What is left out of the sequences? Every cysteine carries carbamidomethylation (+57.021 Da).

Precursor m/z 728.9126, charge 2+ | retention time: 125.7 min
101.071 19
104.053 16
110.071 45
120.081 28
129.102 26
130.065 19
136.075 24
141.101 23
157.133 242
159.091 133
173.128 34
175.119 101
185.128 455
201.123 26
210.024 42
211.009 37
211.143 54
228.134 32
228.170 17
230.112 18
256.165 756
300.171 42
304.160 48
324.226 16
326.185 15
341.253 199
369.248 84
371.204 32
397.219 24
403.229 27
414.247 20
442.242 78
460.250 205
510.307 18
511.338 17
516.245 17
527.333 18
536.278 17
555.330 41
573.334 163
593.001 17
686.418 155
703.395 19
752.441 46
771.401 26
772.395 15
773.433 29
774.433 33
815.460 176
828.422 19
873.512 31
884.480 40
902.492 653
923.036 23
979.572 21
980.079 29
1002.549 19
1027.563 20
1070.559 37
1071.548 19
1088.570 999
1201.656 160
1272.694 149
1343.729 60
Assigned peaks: y1 (175.119), y2 (304.160), y3 (403.229), y4 (460.250), y5 (573.334), y6 (686.418), y7 (815.460), y8 (902.492), y9 (1088.570), y10 (1201.656), y11 (1272.694), y12 (1343.729), b2 (185.128), b3 (256.165), b4 (369.248), b5 (555.330), b7 (771.401), b8 (884.480), y4-H2O (442.242), y9-H2O (1070.559), y9-NH3 (1071.548), y9-NH3++ (536.278), a2 (157.133), a3 (228.170), a4 (341.253), a5 (527.333), int. IW (300.171), int. AIW (371.204), int. IWSE (516.245), imm. W (159.091)
Shortlist:
- IAAIWSEILGVER (99%)
Theoretical neutral mass: 1455.8086 Da
Precursor error: +1.4 ppm
Explained intensity: 86%
Cleavages seen: 12 of 12
Source protein: Pyoverdine synthetase D (pvdD, Q9I182)
Position in protein: 1028-1040
Precursor neutral mass: 1455.811 Da

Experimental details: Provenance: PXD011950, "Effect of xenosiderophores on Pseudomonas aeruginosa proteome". Organism: Pseudomonas aeruginosa PAO1. Recorded for this sample: strain: PAO1; material: cell lysate; medium: iron-starvation medium. Protein cleavage by trypsin. Instrument used: Q Exactive.